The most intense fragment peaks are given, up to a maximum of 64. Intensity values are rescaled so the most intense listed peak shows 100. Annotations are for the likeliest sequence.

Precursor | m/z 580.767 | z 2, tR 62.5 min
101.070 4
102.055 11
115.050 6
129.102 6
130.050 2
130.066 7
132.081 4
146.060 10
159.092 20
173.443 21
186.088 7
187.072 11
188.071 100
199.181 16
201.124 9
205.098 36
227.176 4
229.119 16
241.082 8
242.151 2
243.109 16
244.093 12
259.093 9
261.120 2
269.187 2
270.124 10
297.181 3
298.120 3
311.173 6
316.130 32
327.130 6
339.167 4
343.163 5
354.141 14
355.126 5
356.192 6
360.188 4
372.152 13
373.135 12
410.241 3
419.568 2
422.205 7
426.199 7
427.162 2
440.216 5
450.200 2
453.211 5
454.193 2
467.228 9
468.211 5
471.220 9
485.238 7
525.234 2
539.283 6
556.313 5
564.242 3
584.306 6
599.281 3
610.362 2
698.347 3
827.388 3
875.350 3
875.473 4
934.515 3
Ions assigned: y1+ = 205.10, b2+ = 229.12, b4+ = 343.16, b5+ = 471.22, b6+ = 584.31, b8+ = 698.35, b9+ = 827.39, y2-H2O+ = 316.13, b5-H2O+ = 453.21, b5-NH3+ = 454.19, a2+ = 201.12, a6+ = 556.31, GGQ internal = 243.11, EGG internal = 244.09, GGQL internal = 356.19, EGGQ internal = 372.15, GGEE internal = 373.14, imm. Q = 101.07, imm. E = 102.06, imm. W = 159.09
Suggested sequence: VEGGQLGGEEW [0.99]
Modifications: none; Elemental formula: C50H73N13O19; Theoretical neutral mass: 1159.5146 Da; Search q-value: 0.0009; Protein match: SHC-transforming protein 1 (SHC1, P29353); Protein positions: 124-134; Organism: Homo sapiens; Precursor neutral mass: 1159.519 Da

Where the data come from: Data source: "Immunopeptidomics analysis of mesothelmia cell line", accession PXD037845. The sample originates from Homo sapiens. The samples were not digested with a protease. The mass spectrometer was Orbitrap Fusion.